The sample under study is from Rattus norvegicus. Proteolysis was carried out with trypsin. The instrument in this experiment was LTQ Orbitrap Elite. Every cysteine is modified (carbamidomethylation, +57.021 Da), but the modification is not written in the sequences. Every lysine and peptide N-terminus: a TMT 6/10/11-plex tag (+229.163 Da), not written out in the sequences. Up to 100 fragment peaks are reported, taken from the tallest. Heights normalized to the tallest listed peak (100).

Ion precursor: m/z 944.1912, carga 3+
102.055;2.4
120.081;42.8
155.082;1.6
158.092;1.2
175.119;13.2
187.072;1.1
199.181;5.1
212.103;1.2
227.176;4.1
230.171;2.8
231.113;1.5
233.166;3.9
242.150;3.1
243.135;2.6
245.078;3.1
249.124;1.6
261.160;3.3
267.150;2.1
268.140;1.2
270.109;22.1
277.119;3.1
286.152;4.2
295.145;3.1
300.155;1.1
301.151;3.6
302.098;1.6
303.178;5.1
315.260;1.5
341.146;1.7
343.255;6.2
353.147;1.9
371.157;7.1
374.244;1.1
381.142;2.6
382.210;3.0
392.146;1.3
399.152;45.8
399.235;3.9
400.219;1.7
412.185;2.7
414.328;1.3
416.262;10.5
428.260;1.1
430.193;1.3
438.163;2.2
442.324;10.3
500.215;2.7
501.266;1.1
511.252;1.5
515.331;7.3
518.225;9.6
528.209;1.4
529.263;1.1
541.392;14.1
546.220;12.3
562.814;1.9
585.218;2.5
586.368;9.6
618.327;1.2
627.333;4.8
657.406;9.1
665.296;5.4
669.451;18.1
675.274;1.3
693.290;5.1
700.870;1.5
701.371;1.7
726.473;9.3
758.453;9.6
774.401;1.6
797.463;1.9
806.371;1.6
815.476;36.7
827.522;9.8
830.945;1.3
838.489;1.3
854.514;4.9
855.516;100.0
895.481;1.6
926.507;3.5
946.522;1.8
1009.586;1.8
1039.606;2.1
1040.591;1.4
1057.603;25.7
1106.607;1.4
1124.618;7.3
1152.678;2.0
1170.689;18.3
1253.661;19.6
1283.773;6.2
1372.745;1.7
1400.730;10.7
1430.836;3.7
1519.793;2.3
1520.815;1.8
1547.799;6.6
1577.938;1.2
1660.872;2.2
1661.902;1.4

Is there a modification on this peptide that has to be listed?
No reportable modification.

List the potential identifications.
IVVQGEPGDEFFIILEGTAAVLQR
Confidence in the match: firm

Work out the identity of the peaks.
102.055 immonium E, 120.081 immonium F, 155.082 internal PG, 158.092 y1-NH3, 175.119 y1, 187.072 internal GE, 199.181 internal II-CO, 227.176 internal II, 230.171 intact tag, 233.166 internal FI-CO, 242.150 internal LQ, 243.135 internal LE, 245.078 internal DE, 249.124 internal EF-CO, 261.160 internal FI, 267.150 internal FF-CO, 270.109 internal PGD, 277.119 internal EF, 286.152 y2-NH3, 295.145 internal FF, 300.155 internal LEG, 301.151 internal GTAA, 302.098 internal GDE, 303.178 y2, 315.260 a1, 341.146 internal GEPG, 343.255 b1, 374.244 internal FII, 392.146 internal DEF, 399.152 internal EPGD, 399.235 y3-NH3, 412.185 internal QGEP, 414.328 a2, 416.262 y3, 442.324 b2, 515.331 y4, 541.392 b3, 546.220 internal PGDEF, 586.368 y5, 657.406 y6, 669.451 b4, 693.290 internal PGDEFF, 726.473 b5, 758.453 y7, 797.463 y8-H2O, 815.476 y8, 827.522 a6, 838.489 b6-NH3, 855.516 b6, 926.507 y9-H2O, 1009.586 b8, 1057.603 y10, 1106.607 b9-H2O, 1124.618 b9, 1152.678 y11-H2O, 1170.689 y11, 1253.661 b10, 1283.773 y12, 1400.730 b11, 1430.836 y13, 1519.793 a12, 1547.799 b12, 1660.872 b13